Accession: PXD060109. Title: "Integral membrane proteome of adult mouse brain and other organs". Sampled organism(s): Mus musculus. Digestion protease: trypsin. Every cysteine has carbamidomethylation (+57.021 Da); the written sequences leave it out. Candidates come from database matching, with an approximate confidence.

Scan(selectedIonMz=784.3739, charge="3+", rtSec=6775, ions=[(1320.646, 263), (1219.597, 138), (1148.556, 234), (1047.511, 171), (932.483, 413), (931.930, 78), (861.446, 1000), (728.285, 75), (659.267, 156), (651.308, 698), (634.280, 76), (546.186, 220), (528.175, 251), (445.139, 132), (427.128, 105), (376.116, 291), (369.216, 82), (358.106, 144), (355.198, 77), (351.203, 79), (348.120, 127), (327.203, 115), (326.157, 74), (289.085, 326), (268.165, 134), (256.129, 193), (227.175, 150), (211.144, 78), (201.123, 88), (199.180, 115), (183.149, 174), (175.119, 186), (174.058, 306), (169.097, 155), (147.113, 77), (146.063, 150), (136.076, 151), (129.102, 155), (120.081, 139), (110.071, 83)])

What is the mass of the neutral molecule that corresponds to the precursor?
With 1.00728 as the proton mass, (m/z − 1.00728) × 3 = 2350.100 Da.

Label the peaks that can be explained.
175.119,y1 +R
651.308,y5
326.157,y5 2+
861.446,y7 +PI
932.483,y8 +A
1047.511,y9 +D
1148.556,y10 +T
1219.597,y11 +A
1320.646,y12 +T
174.058,b1 +(ac)-M
289.085,b2 +D
376.116,b3 +S
634.280,y5-NH3
358.106,b3-H2O
445.139,b4-H2O
546.186,b5-H2O
659.267,b6-H2O
146.063,a1
348.120,a3
169.097,PA internal
183.149,PI-CO internal
201.123,LS internal
211.144,PI internal
256.129,SPA internal
268.165,PAV internal
355.198,SPAV internal
369.216,LSPA internal
136.076,immonium Y

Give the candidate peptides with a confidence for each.
(ac)-MDSSTLSPAVTATDAPIPSYER (99%)

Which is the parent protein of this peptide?
Sodium/glucose cotransporter 1 (Slc5a1, Q8C3K6), residues 1 to 22; the same sequence is also encoded elsewhere (other genes: 1).

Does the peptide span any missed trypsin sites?
No site was missed.